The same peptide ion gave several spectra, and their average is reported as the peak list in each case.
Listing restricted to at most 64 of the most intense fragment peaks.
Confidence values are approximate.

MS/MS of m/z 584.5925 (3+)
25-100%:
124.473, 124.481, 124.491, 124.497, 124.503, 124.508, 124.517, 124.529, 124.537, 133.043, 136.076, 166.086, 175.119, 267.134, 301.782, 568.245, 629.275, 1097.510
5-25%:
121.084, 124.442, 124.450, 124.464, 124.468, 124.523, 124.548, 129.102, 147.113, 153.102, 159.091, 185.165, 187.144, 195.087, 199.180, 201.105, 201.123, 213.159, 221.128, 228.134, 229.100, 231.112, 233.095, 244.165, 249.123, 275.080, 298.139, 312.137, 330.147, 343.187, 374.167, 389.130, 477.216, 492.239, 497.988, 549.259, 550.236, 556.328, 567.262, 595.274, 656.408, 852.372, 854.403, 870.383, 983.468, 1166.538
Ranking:
- WRHDSSTLNC(+57.02)PMTF, probability 99%
Elemental formula: C75H110N22O23S2
Calculated monoisotopic mass: 1750.7556 Da
Cleavages seen: 8 of 13
Organism: Escherichia coli
Peak labels:
166.086 → y1
267.134 → y2
133.043 → imm. C(cam)
1097.510 → b9
629.275 → b10++
477.216 → y4-H2O
549.259 → b9++
159.091 → imm. W
983.468 → b8
330.147 → internal PMT
249.123 → y2-H2O
312.137 → internal PMT-H2O
595.274 → b4
343.187 → b2
852.372 → b7-H2O
870.383 → b7
389.130 → internal C(+57.02)PM
492.239 → b8++
298.139 → b4++

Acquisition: Source organism: Escherichia coli. Fragmentation: HCD.